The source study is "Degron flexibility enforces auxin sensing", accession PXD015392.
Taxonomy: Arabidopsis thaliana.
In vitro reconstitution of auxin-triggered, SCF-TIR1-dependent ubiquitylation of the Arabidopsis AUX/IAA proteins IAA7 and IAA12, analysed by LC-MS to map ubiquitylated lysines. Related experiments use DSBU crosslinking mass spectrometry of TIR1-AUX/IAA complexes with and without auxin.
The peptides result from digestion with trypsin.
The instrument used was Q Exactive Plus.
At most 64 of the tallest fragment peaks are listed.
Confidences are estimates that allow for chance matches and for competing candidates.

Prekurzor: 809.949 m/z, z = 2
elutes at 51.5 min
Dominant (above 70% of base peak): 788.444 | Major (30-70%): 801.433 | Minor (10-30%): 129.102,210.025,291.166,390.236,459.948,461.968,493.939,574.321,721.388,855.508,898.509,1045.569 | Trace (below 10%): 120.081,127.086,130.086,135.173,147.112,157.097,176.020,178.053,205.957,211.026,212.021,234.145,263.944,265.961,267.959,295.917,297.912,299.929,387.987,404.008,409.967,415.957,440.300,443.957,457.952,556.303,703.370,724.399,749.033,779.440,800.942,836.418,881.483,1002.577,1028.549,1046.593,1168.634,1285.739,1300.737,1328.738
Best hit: GRILTAK(+43.01)DFPSVGSK (toss-up, 45%); alternatively GRLLTAK(+43.01)DFPSVGSK (toss-up, 45%)
Peaks accounted for under the best match: {"801.433": "precursor-NH3++", "898.509": "b8", "291.166": "y3", "574.321": "y6", "721.388": "y7", "1045.569": "b9", "129.102": "y1-H2O", "390.236": "y4", "234.145": "y2", "147.112": "y1", "120.081": "Imm-F", "881.483": "b8-NH3", "1328.738": "b12", "1300.737": "a12", "1028.549": "b9-NH3", "130.086": "y1-NH3", "800.942": "precursor-H2O++", "703.370": "y7-H2O", "836.418": "y8", "556.303": "y6-H2O", "440.300": "b4"}